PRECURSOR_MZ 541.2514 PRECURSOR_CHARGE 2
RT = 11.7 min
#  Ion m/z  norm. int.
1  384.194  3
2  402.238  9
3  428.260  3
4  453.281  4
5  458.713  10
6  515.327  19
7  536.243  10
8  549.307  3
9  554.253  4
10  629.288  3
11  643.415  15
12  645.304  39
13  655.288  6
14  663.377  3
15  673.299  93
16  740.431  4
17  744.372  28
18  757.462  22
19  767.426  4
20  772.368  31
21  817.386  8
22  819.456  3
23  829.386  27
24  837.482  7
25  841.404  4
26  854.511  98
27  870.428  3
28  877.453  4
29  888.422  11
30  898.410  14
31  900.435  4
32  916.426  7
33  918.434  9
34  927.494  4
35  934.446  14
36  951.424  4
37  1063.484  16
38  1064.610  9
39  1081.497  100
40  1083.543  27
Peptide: YTRDHVGSF [high]
Modifications: none; Chemical formula: C48H68N14O15; Calculated monoisotopic mass: 1080.4989 Da; Mass error: -9.8 ppm; Intensity explained: 58%; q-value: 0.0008; Protein: Mitochondrial potassium channel ATP-binding subunit (ABCB8, Q9NUT2); Observed mass: 1080.488 Da; Stretches of unproven order: R3-D4
Assigned peaks: y7 817.39; y8 918.43; b4 536.24; b5 673.30; b6 772.37; b7 829.39; b8 916.43; b8(2+) 458.71; y8-H2O 900.44; b5-H2O 655.29; b8-H2O 898.41; a5 645.30; a6 744.37; a8 888.42; precursor 1081.50
Probable second peptide in the scan: EVPNKIINR [z=2] - y3 402.24; y4 515.33; y5 643.42; y6 757.46; y7 854.51

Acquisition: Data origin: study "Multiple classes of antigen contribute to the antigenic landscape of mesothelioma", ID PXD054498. Species sampled: Homo sapiens. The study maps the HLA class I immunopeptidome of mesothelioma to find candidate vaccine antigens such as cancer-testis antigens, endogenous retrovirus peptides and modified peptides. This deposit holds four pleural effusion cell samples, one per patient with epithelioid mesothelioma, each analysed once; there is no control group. Experimental condition: material: pleural effusion cells; clinical group: epithelioid malignant pleural mesothelioma; extract: HLA class I peptides (W6/32 immunoprecipitation). Digestion protocol: none (no protease). Data acquired on Bruker Daltonics timsTOF series.